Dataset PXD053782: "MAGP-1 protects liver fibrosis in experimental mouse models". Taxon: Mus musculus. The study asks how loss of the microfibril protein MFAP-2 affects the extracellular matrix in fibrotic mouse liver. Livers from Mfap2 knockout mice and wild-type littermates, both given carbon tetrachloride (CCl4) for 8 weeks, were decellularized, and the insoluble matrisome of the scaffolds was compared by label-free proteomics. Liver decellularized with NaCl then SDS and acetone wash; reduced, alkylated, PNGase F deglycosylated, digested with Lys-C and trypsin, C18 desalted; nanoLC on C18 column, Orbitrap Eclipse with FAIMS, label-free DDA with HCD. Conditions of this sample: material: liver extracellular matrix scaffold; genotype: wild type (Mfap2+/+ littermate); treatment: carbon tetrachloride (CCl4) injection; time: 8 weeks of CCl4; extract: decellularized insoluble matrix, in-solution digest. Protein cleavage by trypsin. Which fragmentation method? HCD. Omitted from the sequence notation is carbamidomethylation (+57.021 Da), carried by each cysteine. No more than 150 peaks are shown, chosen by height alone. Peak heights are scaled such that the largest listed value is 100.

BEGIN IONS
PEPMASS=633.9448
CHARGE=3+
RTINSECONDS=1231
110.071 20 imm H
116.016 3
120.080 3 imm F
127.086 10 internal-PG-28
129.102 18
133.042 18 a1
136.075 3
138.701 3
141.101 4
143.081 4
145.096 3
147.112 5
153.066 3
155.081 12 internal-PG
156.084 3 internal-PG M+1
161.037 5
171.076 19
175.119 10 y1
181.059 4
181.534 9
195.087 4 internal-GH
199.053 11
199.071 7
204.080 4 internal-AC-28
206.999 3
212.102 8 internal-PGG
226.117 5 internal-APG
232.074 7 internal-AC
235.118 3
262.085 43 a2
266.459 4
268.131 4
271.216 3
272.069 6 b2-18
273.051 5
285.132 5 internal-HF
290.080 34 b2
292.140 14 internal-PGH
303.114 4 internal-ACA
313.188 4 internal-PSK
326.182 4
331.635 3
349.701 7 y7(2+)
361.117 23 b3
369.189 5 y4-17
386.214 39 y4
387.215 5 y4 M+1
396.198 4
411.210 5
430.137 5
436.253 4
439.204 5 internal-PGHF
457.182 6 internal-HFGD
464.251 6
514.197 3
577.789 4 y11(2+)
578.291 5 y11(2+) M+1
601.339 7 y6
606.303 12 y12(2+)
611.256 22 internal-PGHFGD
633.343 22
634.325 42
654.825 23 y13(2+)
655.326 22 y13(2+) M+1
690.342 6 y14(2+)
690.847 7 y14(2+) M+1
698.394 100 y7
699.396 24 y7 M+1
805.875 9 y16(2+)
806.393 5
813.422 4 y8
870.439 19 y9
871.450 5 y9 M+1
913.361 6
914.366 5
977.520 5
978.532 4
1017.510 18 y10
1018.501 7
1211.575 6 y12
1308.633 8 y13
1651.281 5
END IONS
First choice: CEACAPGHFGDPSKPGGR 99%
Mods: only the fixed ones | Chemical formula: C78H118N26O26S2 | Calculated mass: 1898.8152 Da | Mass error: -1.4 ppm | Matched intensity: 70% | Backbone bonds with an ion: 13 of 17 | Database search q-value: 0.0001 | From protein: Laminin subunit beta-2 (Lamb2, Q61292) | Protein positions: 966-983 | Observed mass: 1898.813 Da | Stretches of unproven order: C1-E2, S13-K14, P15-G17